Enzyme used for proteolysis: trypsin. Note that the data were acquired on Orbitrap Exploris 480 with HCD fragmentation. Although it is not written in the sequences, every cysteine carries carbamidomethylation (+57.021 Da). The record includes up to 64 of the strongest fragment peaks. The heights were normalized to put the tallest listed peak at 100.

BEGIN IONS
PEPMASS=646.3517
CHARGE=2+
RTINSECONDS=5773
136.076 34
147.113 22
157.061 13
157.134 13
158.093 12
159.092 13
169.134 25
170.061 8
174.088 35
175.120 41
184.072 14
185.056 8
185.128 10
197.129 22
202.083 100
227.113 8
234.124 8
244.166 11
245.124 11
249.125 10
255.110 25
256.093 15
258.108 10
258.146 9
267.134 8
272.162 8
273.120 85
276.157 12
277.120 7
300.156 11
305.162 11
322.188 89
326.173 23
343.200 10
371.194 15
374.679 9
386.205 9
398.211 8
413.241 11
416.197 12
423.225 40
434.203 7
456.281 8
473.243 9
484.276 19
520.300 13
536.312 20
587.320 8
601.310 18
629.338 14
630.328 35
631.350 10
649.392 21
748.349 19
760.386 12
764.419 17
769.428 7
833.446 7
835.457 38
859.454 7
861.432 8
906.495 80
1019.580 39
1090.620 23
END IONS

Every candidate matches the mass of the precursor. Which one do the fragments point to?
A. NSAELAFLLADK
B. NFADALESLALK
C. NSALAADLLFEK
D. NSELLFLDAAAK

The answer is C, NSALAADLLFEK.

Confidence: 99%
Marked peaks: 147.11: y1, 157.13: AL-CO internal, 174.09: a2, 184.07: b2-H2O, 185.06: b2-NH3, 185.13: AL internal, 202.08: b2, 245.12: a3, 249.13: FE-CO internal, 255.11: b3-H2O, 256.09: b3-NH3, 258.11: AAD internal, 258.15: y2-H2O, 272.16: SAL internal, 273.12: b3, 276.16: y2, 277.12: FE internal, 300.16: ADL internal, 343.20: SALA internal, 371.19: LAAD internal, 386.21: b4, 413.24: ADLL internal, 423.23: y3, 536.31: y4, 649.39: y5, 764.42: y6, 835.46: y7, 906.50: y8, 1019.58: y9, 1090.62: y10